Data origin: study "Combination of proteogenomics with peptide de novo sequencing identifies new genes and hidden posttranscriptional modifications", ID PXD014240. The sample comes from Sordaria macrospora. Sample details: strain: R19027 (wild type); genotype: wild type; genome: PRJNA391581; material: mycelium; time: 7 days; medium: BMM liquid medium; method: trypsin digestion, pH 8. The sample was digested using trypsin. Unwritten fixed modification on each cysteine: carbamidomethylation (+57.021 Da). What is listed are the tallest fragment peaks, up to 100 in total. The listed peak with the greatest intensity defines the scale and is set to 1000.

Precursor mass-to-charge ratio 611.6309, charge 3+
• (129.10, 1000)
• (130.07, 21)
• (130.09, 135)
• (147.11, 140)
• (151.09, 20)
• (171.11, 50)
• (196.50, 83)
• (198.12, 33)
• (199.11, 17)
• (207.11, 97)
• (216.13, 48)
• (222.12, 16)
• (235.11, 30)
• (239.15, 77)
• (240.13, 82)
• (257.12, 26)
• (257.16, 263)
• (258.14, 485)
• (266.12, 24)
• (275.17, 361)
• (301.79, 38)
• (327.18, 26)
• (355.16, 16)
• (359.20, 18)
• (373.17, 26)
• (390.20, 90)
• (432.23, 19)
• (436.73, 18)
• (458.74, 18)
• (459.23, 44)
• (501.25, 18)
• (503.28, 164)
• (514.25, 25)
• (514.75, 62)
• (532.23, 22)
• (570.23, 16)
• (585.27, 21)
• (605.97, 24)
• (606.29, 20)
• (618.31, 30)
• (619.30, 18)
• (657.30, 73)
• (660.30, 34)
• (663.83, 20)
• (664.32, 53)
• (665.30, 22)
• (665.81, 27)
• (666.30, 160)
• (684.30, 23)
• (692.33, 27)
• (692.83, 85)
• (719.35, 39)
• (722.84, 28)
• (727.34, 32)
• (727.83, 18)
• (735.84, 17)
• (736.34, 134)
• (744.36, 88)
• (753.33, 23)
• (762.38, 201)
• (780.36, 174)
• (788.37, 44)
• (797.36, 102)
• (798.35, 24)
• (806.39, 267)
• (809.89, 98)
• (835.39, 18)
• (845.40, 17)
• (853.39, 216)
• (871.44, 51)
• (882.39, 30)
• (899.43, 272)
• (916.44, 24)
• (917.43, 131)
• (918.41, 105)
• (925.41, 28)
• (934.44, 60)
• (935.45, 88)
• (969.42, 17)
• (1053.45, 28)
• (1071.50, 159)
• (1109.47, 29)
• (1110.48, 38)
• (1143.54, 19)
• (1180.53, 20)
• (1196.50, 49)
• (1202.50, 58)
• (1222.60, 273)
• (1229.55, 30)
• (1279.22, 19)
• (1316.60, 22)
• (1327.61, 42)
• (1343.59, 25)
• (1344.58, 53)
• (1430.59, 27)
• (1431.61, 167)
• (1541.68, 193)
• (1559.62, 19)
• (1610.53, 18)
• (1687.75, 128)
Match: KSFSGPSAHQSTDLDQK [99%]
Modifications: none | Monoisotopic mass: 1831.8701 Da | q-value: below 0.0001 | Protein: Uncharacterized protein (SMACR_06091, A0A8S8ZSS7) | Location: 100-116 | Species: Sordaria macrospora | Order not shown by the fragments: K1-S2, P6-A8
Fragment assignments:
  129.10 y1-H2O+
  130.09 y1-NH3+
  147.11 y1+
  198.12 b2-H2O+
  199.11 b2-NH3+
  207.11 internal SF-CO
  216.13 b2+
  235.11 internal SF
  257.16 y2-H2O+
  258.14 y2-NH3+
  266.12 internal HQ
  275.17 y2+
  373.17 y3-NH3+
  390.20 y3+
  432.23 b4-H2O+
  503.28 y4+
  514.25 b10++
  606.29 y11-H2O++
  618.31 y5+
  657.30 b13-NH3++
  663.83 y12++
  665.81 b13++
  692.33 y13++
  719.35 y6+
  727.34 y14-NH3++
  735.84 y14++
  744.36 b8-H2O+
  762.38 b8+
  788.37 y7-H2O+
  806.39 y7+
  835.39 b16-NH3++
  871.44 a9+
  882.39 b9-NH3+
  899.43 b9+
  916.44 y8-H2O+
  917.43 y8-NH3+
  934.44 y8+
  1071.50 y9+
  1541.68 b15-NH3+
  1687.75 y16-NH3+